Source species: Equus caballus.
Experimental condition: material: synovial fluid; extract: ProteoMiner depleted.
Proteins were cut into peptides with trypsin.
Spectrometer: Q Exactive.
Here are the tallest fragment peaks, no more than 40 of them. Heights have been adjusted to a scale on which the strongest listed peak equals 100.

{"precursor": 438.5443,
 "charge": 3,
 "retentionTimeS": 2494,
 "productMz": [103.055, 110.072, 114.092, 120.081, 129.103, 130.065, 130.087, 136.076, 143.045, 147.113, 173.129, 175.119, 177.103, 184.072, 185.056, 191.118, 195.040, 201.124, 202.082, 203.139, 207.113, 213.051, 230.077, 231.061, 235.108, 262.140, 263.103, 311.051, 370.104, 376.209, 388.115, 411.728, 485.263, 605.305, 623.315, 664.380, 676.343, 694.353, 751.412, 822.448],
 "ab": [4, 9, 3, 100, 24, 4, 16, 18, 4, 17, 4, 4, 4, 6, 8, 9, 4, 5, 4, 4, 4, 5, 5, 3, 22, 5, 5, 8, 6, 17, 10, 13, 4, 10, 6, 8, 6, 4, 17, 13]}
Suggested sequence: NDDFASFRVDK 99%
Theoretical neutral mass: 1312.6048 Da; Precursor mass error: +4.8 ppm; Matched intensity: 67%; Bond coverage: 7 of 10; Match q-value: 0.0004; Protein match: Histidine-rich glycoprotein (hrg, A0A915VF08); Location: 172-182; Protein's organism: Equus caballus; Precursor neutral mass: 1312.611 Da
Fragment matches: 120.081 (immonium F); 129.103 (y1-H2O+); 130.087 (y1-NH3+); 147.113 (y1+); 202.082 (a2+); 207.113 (internal SF-CO); 213.051 (b2-NH3+); 230.077 (b2+); 231.061 (internal DD); 235.108 (internal SF); 262.140 (y2+); 263.103 (internal DF); 376.209 (y6++); 411.728 (y7++); 485.263 (y8++); 664.380 (y5+); 751.412 (y6+); 822.448 (y7+)